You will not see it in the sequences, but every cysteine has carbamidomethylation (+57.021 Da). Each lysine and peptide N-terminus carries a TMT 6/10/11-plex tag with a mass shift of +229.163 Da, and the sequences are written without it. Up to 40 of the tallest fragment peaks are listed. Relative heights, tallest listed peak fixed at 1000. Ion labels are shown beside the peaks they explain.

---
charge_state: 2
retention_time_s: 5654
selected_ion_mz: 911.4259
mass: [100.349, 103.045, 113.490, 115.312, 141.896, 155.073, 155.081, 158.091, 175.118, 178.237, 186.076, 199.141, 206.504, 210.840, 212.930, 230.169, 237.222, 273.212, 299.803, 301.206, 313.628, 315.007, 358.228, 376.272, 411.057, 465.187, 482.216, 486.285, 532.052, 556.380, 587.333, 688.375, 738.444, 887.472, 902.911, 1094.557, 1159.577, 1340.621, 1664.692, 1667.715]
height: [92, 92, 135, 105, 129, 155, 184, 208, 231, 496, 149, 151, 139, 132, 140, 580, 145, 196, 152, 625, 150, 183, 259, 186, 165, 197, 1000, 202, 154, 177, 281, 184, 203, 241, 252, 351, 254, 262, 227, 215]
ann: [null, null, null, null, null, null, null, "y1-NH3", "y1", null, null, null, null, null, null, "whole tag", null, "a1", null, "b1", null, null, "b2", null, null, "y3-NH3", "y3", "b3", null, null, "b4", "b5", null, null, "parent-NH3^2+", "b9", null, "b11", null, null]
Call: AGQTTYSGVMDCFR
Confidence: near certain, 99%
Lower-ranked matches: nothing close
Theoretical neutral mass: 1820.8388 Da | Precursor mass error: -0.9 ppm | Bond coverage: 8 of 13 | Protein match: EF-hand domain-containing protein (SLC25A13, A0ABI7WB65) | Order not fixed by the main ion series: Y6-V9, M10-D11, C12-F13

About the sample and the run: The sample comes from Felis catus. Sample conditions: material: kidney cortex. Digested with trypsin. Data were collected on Orbitrap Fusion Lumos.